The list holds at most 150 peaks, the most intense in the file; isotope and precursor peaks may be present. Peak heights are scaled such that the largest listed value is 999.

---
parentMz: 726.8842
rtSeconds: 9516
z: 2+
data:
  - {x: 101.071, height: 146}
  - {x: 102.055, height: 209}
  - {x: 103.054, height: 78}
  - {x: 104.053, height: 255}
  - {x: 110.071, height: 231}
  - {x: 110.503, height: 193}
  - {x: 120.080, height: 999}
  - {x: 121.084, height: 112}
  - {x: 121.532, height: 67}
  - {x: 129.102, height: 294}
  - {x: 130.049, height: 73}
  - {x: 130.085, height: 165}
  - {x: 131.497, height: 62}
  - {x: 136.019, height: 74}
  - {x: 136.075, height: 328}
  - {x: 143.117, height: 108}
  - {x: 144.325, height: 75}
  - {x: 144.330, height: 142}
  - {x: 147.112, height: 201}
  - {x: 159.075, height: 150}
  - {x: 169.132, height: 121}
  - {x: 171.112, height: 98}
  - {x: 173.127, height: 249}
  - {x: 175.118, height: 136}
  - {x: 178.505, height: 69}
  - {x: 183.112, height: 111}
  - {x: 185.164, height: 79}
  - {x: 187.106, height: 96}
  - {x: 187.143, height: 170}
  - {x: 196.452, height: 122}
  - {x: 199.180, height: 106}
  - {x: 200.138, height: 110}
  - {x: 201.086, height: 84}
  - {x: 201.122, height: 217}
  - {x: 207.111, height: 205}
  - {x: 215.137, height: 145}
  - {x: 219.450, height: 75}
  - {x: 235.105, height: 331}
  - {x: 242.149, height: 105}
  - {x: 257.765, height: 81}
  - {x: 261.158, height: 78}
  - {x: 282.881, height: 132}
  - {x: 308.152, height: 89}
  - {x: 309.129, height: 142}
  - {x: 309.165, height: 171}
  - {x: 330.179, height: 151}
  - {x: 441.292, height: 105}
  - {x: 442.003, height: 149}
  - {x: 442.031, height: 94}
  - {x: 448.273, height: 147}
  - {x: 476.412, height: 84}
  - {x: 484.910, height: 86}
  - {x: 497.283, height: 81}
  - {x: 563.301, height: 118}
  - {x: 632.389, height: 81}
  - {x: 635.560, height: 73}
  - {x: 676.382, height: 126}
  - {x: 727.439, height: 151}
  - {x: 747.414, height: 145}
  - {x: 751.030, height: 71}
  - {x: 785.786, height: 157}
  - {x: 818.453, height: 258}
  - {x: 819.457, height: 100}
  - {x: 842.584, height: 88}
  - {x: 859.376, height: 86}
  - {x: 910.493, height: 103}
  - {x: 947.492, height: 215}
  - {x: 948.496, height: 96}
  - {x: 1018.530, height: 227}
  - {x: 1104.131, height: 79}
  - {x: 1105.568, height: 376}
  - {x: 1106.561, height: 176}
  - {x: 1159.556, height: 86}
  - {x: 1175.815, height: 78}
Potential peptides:
1. FSISAEAALDSTLK	near certain
Calculated monoisotopic mass: 1451.7508 Da; Error: +2.1 ppm; Explained intensity: 40%; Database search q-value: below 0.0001; Measured neutral mass: 1451.754 Da; Order not fixed by the main ion series: F1-S2, S11-L13
Fragment matches:
y1 +K: 147.112
y4 +STL: 448.273
y5 +D: 563.301
y6 +L: 676.382
y7 +A: 747.414
y8 +A: 818.453
y9 +E: 947.492
y10 +A: 1018.530
y11 +S: 1105.568
b2 +FS: 235.105
y1-H2O: 129.102
y1-NH3: 130.085
b3-H2O: 330.179
a2: 207.111
immonium E: 102.055
immonium F: 120.080
immonium F 13C: 121.084
y8 13C: 819.457
y9 13C: 948.496

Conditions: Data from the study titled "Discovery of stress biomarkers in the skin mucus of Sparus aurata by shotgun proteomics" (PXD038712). The sample analysed here came from Sparus aurata. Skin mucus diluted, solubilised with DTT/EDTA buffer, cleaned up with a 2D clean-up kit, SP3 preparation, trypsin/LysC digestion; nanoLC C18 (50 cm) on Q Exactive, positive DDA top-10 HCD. Digestion of the proteins employed trypsin. The peptides were measured on Q Exactive.